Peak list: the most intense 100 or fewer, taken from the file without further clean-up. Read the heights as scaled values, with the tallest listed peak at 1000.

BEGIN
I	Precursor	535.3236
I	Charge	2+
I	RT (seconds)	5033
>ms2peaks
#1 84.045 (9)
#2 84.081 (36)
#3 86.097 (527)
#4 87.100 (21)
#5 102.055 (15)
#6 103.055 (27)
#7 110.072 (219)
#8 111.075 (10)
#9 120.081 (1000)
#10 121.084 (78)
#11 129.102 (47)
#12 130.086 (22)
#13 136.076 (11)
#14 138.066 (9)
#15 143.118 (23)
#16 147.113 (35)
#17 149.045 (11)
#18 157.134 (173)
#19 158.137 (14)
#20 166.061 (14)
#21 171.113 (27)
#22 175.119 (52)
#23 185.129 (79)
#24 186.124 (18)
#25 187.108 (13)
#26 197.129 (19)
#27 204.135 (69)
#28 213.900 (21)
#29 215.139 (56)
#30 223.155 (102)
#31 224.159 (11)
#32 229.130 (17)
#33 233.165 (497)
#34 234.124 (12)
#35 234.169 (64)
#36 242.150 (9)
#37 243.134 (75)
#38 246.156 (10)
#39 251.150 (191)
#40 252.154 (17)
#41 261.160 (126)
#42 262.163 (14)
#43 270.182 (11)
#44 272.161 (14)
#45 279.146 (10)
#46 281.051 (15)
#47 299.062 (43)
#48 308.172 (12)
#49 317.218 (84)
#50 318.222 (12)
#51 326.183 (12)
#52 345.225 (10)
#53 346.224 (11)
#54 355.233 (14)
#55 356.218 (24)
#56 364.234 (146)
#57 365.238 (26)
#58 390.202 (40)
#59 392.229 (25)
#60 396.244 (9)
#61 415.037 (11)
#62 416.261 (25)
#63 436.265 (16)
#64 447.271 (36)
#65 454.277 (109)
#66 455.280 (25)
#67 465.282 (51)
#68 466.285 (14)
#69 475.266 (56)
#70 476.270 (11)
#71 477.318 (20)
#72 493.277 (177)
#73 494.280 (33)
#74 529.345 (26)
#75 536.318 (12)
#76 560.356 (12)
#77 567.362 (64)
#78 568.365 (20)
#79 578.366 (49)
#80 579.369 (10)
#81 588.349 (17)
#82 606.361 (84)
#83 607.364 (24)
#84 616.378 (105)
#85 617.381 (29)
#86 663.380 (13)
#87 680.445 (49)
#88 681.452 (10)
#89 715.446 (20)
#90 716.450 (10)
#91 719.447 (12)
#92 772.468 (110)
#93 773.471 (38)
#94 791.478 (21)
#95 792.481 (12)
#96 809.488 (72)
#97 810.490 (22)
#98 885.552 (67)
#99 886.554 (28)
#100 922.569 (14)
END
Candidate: FLEILHIGK
Chance of being right: 0.99
Other contenders: none
Precursor mass error: -0.5 ppm; Matched intensity: 74%; Backbone bonds with an ion: 8 of 8; Observed mass: 1068.633 Da; Stretches of unproven order: none
Peaks accounted for:
ion	m/z
immonium E-H2O	84.045
immonium K-NH3	84.081
immonium L/I	86.097
immonium L/I isotope	87.100
immonium E	102.055
immonium H	110.072
immonium H isotope	111.075
immonium F	120.081
immonium F isotope	121.084
y1-H2O	129.102
y1-NH3	130.086
IG-CO internal	143.118
y1	147.113
IG internal	171.113
y2-H2O	186.124
y2-NH3	187.108
y2	204.135
LE-CO internal	215.139
LH-CO internal	223.155
LH-CO internal isotope	224.159
a2	233.165
a2 isotope	234.169
LE internal	243.134
LH internal	251.150
LH internal isotope	252.154
b2	261.160
b2 isotope	262.163
HIG internal	308.172
y3	317.218
y3 isotope	318.222
LEI internal	356.218
ILH internal	364.234
ILH internal isotope	365.238
b3	390.202
y7-H2O++	396.244
y4-H2O	436.265
y4	454.277
y4 isotope	455.280
ILHI internal	477.318
EILH internal	493.277
EILH internal isotope	494.280
y5	567.362
y5 isotope	568.365
y6	680.445
y6 isotope	681.452
y7-H2O	791.478
y7-H2O isotope	792.481
y7	809.488
y7 isotope	810.490
y8	922.569

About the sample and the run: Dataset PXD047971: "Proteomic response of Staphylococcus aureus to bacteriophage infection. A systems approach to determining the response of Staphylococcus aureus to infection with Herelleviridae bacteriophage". Sample source (organism): Staphylococcus aureus. Sample details: strain: SA191REV (sequence type 239); material: cells; medium: LB. The digesting enzyme was trypsin. Instrument for these spectra: Q Exactive HF.